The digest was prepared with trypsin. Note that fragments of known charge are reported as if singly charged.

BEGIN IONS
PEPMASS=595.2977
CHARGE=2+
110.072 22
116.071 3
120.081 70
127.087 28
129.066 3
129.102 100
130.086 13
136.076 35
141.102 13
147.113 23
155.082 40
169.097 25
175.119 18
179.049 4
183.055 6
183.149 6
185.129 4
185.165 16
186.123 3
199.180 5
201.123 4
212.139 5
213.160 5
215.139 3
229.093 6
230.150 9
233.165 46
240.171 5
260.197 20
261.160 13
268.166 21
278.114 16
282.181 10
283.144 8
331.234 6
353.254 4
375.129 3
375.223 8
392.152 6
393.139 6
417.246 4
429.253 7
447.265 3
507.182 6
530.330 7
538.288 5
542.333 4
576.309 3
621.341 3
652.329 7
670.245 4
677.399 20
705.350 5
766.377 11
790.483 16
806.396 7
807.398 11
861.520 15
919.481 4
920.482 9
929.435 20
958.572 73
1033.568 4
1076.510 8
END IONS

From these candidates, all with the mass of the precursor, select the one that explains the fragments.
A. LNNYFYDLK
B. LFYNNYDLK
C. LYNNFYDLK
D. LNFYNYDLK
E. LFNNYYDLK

Final answer: B, LFYNNYDLK. Matches among the b and y ions: 5 for A, 9 for B, 5 for C, 6 for D and 7 for E.

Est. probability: 0.99
Fragment matches: 147.113 y1+, 260.197 y2+, 375.223 y3+, 538.288 y4+, 652.329 y5+, 766.377 y6+, 929.435 y7+, 1076.510 y8+, 261.160 b2+, 129.102 y1-H2O+, 130.086 y1-NH3+, 233.165 a2+, 393.139 NYD internal, 507.182 NNYD internal, 120.081 imm F, 136.076 imm Y